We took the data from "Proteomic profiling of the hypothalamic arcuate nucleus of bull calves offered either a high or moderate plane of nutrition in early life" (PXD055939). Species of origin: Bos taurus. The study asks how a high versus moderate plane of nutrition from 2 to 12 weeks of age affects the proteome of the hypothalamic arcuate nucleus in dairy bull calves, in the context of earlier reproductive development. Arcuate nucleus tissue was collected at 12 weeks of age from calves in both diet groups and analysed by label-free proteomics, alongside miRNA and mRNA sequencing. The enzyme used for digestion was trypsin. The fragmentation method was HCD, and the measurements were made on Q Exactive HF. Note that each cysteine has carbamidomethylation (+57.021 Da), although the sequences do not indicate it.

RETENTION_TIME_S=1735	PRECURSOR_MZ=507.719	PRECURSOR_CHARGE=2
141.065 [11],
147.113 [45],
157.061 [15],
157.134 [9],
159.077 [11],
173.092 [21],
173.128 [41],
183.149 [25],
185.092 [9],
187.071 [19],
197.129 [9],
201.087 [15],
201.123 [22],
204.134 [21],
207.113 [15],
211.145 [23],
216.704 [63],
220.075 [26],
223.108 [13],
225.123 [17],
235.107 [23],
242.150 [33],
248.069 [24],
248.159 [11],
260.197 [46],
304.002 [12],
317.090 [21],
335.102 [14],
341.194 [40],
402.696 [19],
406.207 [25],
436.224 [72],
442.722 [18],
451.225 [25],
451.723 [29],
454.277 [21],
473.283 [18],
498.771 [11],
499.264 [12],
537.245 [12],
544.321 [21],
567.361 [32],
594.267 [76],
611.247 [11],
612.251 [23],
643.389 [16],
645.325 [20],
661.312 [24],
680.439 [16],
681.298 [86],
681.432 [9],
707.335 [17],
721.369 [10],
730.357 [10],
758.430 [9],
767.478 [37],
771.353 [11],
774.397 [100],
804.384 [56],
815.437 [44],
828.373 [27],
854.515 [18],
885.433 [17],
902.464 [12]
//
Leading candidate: ADFSGMSSGR (confident)
Modified residues: none
Theoretical neutral mass: 1013.4236 Da
Observed mass: 1013.423 Da
Order not fixed by the main ion series: A1-D2, S7-R10
What each peak is: y4 406.21 | y5 537.25 | y6 594.27 | y7 681.30 | y8 828.37 | b2 187.07 | a2 159.08
Likely interfering peptide: CSSILIHGK, charge 2, m/z 507.77; its peaks: y1 147.11 | y2 204.13 | b2 248.07 | b3 335.10 | y3 341.19 | y4 454.28 | y5 567.36 | y7 767.48 | y8 854.52